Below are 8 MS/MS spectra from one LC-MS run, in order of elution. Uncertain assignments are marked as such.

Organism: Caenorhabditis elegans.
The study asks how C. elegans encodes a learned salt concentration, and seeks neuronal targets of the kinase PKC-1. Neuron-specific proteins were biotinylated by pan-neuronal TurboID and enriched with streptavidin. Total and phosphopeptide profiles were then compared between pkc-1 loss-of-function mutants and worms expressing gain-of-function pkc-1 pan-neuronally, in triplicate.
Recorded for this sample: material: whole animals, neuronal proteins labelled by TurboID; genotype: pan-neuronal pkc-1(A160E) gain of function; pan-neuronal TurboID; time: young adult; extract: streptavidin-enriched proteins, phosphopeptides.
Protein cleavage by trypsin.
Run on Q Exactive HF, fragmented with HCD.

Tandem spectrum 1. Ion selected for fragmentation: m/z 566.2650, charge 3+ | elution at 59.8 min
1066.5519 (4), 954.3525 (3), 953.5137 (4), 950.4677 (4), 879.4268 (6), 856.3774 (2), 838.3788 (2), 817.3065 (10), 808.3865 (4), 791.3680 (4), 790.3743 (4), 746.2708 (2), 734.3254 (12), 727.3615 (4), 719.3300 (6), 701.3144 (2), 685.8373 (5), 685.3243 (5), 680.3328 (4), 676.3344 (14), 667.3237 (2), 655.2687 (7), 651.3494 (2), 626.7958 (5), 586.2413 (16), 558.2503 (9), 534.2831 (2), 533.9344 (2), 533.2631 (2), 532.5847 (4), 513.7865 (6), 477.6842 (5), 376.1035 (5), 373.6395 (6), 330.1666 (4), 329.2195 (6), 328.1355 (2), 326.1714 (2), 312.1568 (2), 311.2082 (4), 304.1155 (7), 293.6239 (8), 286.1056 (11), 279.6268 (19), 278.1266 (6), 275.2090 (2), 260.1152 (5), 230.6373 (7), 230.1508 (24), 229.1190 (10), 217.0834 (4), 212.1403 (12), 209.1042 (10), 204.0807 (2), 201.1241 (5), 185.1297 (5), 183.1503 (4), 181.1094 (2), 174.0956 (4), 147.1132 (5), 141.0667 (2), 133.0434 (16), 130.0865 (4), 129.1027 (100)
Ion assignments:
b2-H2O: 212.1403
y2-H3PO4: 217.0834
b2: 230.1508
y3-H3PO4: 304.1155
b3-H2O: 311.2082
int. VET-H2O: 312.1568
b3: 329.2195
int. VET: 330.1666
y8++: 477.6842
y14+++: 532.5847
y5-H3PO4: 533.2631
y7-H3PO4: 719.3300
y13++: 734.3254
y7: 817.3065
y8-H3PO4: 856.3774
y8: 954.3525
b10: 1066.5519
Ranking:
- TKVETLAHGETKSS(ph)E	65%
- TKVETLAHGETKS(ph)SE	25%
- TKVETLAHGET(ph)KSSE	10%
Localization is not certain.

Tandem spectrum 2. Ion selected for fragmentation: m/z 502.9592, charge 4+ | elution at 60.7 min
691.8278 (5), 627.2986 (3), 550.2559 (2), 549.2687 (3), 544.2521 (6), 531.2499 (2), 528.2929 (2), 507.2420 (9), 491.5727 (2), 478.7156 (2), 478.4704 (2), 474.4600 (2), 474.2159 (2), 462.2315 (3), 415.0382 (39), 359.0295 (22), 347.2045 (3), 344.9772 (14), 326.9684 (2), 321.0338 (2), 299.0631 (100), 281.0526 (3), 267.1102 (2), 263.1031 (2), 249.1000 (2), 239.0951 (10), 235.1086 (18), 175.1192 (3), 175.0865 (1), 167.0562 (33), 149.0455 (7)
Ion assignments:
y1: 175.1192
a2: 235.1086
b2: 263.1031
y3: 347.2045
y4: 462.2315
precursor-H3PO4++++: 478.4704
y5-H2O: 531.2499
y5: 549.2687
y11-H3PO4++: 627.2986
y12-H3PO4++: 691.8278
Ranking:
- DFEHENVRS(ph)EHSDATR	65%
- DFEHENVRSEHS(ph)DATR	20%
Localization is not certain.

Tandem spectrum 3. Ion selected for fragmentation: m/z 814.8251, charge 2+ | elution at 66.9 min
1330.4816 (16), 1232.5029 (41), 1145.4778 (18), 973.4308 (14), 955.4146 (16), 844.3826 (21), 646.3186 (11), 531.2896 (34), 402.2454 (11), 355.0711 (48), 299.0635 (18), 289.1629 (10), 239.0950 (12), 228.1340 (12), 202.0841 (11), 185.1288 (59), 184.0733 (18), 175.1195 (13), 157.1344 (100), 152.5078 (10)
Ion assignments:
a2: 157.1344
y1: 175.1195
int. NS-H2O: 184.0733
b2: 185.1288
int. NS: 202.0841
int. IN: 228.1340
y2: 289.1629
y3: 402.2454
y4: 531.2896
y5: 646.3186
y7-H3PO4: 844.3826
y8-H3PO4: 973.4308
y10-H3PO4: 1145.4778
y11-H3PO4: 1232.5029
y11: 1330.4816
Ranking:
- AINSGDES(ph)EDELNR	99%
PTMs: phosphorylation on S8 | Theoretical neutral mass: 1627.6363 Da | Cleavages seen: 7 of 13

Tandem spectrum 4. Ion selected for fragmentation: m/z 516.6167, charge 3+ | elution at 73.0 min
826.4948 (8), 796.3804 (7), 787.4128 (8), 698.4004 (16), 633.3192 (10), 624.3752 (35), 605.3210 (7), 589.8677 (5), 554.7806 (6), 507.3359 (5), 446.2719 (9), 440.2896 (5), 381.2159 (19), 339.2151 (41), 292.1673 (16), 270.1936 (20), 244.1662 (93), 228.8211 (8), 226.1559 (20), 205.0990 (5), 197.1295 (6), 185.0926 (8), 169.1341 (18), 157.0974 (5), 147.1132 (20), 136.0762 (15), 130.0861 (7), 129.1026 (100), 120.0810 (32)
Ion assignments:
y1-H2O: 129.1026
y1-NH3: 130.0861
imm(Y): 136.0762
y1: 147.1132
int. PS-CO: 157.0974
int. PV-CO: 169.1341
int. PS: 185.0926
int. PV: 197.1295
y2-H2O: 226.1559
y2: 244.1662
b2: 270.1936
int. YK: 292.1673
b3-H3PO4: 339.2151
int. PSPV: 381.2159
y4: 440.2896
b9++: 554.7806
a5: 605.3210
y6: 624.3752
b5: 633.3192
b6-H3PO4: 698.4004
b6: 796.3804
b7-H3PO4: 826.4948
Ranking:
- RLS(ph)PVYKPSPVPK	99%
PTMs: phosphorylation on S3 | Theoretical neutral mass: 1546.8273 Da | Cleavages seen: 7 of 12

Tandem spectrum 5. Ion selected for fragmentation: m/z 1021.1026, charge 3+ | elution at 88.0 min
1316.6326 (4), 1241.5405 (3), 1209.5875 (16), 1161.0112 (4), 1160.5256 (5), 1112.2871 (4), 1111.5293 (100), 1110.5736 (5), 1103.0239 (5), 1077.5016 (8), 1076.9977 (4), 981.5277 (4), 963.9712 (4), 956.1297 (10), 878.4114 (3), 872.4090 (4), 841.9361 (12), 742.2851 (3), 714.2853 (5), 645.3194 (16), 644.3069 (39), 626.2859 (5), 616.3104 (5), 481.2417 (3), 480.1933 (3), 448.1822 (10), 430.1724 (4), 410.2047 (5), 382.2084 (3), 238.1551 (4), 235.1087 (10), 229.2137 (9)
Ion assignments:
b2: 235.1087
b5-H3PO4: 448.1822
b7-H3PO4: 644.3069
a7: 714.2853
b7: 742.2851
y15++: 841.9361
y17++: 963.9712
y9: 981.5277
y10: 1110.5736
y20-H3PO4++: 1111.5293
y20++: 1160.5256
y22-H3PO4++: 1209.5875
Ranking:
- YASGS(ph)PVPS(ph)EEDSSREIETTTTTTVTR	70%
- YAS(ph)GSPVPS(ph)EEDSSREIETTTTTTVTR	20%
Localization is not certain.

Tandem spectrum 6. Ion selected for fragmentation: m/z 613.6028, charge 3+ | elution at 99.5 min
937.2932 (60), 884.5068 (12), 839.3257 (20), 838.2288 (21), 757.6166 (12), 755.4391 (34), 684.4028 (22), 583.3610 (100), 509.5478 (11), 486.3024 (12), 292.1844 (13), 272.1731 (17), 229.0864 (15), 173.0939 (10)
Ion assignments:
int. AT: 173.0939
y2: 272.1731
y5++: 292.1844
y4: 486.3024
y5: 583.3610
y6: 684.4028
y7: 755.4391
b7: 838.2288
b8-H3PO4: 839.3257
y8-H2O: 884.5068
b8: 937.2932
Ranking:
- S(ph)HSTDDDVFATPTLPR	40%
- SHS(ph)TDDDVFATPTLPR	30%
- SHST(ph)DDDVFATPTLPR	20%
Localization is not certain.

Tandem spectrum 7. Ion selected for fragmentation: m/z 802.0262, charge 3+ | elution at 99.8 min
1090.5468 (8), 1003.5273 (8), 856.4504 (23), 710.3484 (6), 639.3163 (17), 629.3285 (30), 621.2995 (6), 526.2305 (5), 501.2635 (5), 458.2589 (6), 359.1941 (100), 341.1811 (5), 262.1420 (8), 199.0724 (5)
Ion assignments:
y2: 262.1420
y3-H2O: 341.1811
y3: 359.1941
y4: 458.2589
y6: 629.3285
y8: 856.4504
y9: 1003.5273
y10: 1090.5468
Ranking:
- ASSTQSLASGS(ph)EQSFNLGNVPDK	15%
- ASSTQSLAS(ph)GSEQSFNLGNVPDK	15%
- ASSTQS(ph)LASGSEQSFNLGNVPDK	15%
- ASS(ph)TQSLASGSEQSFNLGNVPDK	15%
Localization is not certain.

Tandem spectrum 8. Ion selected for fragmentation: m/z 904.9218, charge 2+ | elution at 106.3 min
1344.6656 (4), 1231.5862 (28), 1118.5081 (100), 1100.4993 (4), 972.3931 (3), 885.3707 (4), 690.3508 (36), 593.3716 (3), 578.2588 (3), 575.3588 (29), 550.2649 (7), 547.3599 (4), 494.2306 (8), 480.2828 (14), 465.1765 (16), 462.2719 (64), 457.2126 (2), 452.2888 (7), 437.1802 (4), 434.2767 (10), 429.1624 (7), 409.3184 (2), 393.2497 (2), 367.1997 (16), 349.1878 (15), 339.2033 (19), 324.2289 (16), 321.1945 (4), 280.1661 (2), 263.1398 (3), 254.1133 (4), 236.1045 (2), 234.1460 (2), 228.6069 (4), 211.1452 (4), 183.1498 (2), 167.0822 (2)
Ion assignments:
int. PL-CO: 183.1498
int. PL: 211.1452
y2: 234.1460
b3-H3PO4: 254.1133
int. PLL: 324.2289
b4-H3PO4: 367.1997
int. PSED: 429.1624
a4: 437.1802
int. PVME: 457.2126
b4: 465.1765
b5-H3PO4: 480.2828
y4: 494.2306
a5: 550.2649
b5: 578.2588
b6-H3PO4: 593.3716
y6: 690.3508
y10-H2O: 1100.4993
y10: 1118.5081
y11: 1231.5862
y12: 1344.6656
Ranking:
- SS(ph)PLLIPSEDPVMESK	70%
- S(ph)SPLLIPSEDPVMESK	20%
Localization is not certain.